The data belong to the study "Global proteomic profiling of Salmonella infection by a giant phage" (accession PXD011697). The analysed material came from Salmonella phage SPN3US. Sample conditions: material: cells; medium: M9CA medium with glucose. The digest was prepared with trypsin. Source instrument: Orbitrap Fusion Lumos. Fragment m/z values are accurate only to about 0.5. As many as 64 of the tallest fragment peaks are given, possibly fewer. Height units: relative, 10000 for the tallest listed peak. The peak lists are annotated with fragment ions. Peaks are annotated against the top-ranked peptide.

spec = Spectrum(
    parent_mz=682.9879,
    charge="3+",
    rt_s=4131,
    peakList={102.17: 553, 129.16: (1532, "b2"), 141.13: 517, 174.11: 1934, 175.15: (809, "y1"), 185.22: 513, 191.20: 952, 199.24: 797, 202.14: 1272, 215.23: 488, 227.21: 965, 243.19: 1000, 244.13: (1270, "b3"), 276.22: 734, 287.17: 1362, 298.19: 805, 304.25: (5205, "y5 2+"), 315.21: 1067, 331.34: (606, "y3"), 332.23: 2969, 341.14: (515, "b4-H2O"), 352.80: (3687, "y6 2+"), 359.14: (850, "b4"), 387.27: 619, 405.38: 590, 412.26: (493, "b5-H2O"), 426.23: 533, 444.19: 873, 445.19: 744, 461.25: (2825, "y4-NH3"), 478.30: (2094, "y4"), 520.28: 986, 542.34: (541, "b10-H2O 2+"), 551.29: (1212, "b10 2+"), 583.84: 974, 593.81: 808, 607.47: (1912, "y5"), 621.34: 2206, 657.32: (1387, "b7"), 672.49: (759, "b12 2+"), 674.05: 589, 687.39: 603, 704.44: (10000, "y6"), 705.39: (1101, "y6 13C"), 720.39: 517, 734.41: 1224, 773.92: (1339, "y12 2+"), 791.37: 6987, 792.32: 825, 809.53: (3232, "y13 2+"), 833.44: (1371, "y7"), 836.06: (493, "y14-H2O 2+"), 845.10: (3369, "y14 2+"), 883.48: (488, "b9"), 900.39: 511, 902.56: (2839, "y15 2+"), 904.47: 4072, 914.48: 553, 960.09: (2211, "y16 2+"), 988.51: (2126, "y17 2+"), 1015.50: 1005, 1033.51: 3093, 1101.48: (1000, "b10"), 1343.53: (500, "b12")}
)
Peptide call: AGDDAARPEW[+31.9898]LEPEFGVR (confidence 0.90)
PTMs: dioxidation on W10
Elemental formula: C89H131N25O31
Theoretical neutral mass: 2045.9443 Da
Mass error: -1.2 ppm
Explained intensity: 56%
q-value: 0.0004
Order not fixed by the main ion series: P8-E9, G16-V17